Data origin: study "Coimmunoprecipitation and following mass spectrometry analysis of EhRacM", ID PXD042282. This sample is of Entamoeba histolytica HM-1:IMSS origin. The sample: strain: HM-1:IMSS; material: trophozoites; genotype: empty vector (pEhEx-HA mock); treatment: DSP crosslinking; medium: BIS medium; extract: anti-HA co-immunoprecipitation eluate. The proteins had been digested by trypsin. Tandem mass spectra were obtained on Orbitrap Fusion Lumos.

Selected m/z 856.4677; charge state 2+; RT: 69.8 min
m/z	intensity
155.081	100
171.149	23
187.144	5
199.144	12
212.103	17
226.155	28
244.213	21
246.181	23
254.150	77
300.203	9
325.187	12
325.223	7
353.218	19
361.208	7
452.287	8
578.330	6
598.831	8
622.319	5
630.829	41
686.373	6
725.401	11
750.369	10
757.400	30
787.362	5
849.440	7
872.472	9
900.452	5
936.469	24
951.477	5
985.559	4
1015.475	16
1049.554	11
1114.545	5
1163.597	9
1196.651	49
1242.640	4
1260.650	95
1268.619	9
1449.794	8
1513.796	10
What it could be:
- VVPGVPNLSVM(+15.99)EIDVK | 0.99
Error: -1.0 ppm; Share of listed intensity explained: 85%; Bond coverage: 10 of 15; Taxon: Entamoeba histolytica; Observed mass: 1710.921 Da; Residues whose order the peaks leave open: P3-G4, M11-I13, V15-K16
Identified fragments: 155.081 [internal PG]; 171.149 [a2]; 199.144 [b2]; 212.103 [internal PN]; 246.181 [y2]; 254.150 [internal VPG]; 325.187 [internal PNL]; 325.223 [a4]; 353.218 [b4]; 361.208 [y3]; 452.287 [b5]; 578.330 [internal PGVPNL]; 598.831 [y11-CH4SO²⁺]; 622.319 [y11-NH3²⁺]; 630.829 [y11²⁺]; 686.373 [y6-CH4SO]; 725.401 [y14-CH4SO²⁺]; 750.369 [y6]; 757.400 [y14²⁺]; 849.440 [y7]; 872.472 [y8-CH4SO]; 936.469 [y8]; 985.559 [y9-CH4SO]; 1049.554 [y9]; 1163.597 [y10]; 1196.651 [y11-CH4SO]; 1242.640 [y11-H2O]; 1260.650 [y11]; 1449.794 [y14-CH4SO]; 1513.796 [y14]